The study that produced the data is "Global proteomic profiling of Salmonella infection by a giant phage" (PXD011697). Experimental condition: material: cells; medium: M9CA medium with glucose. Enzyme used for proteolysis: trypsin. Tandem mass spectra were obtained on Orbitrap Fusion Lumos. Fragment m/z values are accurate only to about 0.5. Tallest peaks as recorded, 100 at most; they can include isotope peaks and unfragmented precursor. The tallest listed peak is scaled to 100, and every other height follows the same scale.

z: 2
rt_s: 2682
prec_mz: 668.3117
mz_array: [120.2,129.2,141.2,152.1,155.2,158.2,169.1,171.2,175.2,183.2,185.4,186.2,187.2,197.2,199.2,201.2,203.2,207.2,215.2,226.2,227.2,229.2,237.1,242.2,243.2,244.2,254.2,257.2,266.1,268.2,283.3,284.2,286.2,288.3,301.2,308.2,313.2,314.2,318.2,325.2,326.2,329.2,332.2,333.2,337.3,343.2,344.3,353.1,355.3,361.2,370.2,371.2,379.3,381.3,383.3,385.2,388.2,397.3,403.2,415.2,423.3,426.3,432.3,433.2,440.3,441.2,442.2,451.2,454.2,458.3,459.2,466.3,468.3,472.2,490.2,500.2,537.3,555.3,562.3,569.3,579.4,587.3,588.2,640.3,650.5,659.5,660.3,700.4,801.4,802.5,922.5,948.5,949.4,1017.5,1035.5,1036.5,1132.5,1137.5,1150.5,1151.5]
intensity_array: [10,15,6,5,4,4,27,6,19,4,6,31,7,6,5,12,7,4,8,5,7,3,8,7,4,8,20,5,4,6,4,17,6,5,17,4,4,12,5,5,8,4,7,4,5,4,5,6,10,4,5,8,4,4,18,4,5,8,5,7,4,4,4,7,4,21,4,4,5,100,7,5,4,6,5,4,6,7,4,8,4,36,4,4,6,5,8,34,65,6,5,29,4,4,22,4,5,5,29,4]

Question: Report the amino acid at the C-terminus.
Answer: Arginine, i.e. R.

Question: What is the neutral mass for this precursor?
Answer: A neutral mass of 1334.609 Da follows from (m/z − 1.00728) × 2.

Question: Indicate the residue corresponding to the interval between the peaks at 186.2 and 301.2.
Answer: A gap of 115.0 fits aspartate (D), residue mass 115.0.

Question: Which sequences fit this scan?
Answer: GQDSFTIEPGER (prob. 0.99)

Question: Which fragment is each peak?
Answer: 120.2 (imm. F); 169.1 (b2-NH3+); 175.2 (y1+); 186.2 (b2+); 284.2 (b3-NH3+); 286.2 (y2-H2O+); 301.2 (b3+); 343.2 (y3-H2O+); 361.2 (y3+); 370.2 (b4-H2O+); 371.2 (b4-NH3+); 388.2 (b4+); 440.3 (y4-H2O+); 441.2 (y4-NH3+); 442.2 (y4-NH3+ 13C); 458.3 (y4+); 459.2 (y4+ 13C); 569.3 (y5-H2O+); 587.3 (y5+); 588.2 (y5+ 13C); 700.4 (y6+); 801.4 (y7+); 802.5 (y7+ 13C); 948.5 (y8+); 949.4 (y8+ 13C); 1035.5 (y9+); 1036.5 (y9+ 13C); 1150.5 (y10+); 1151.5 (y10+ 13C)

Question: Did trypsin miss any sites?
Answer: No site was missed.

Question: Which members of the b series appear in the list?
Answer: b2, b3 and b4.

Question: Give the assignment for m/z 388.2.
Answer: mz=388.2; ion=b4+; description=the first 4 residues (GQDS), charge 1+

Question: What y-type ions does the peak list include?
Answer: y1, y3, y4, y5, y6, y7, y8, y9 and y10.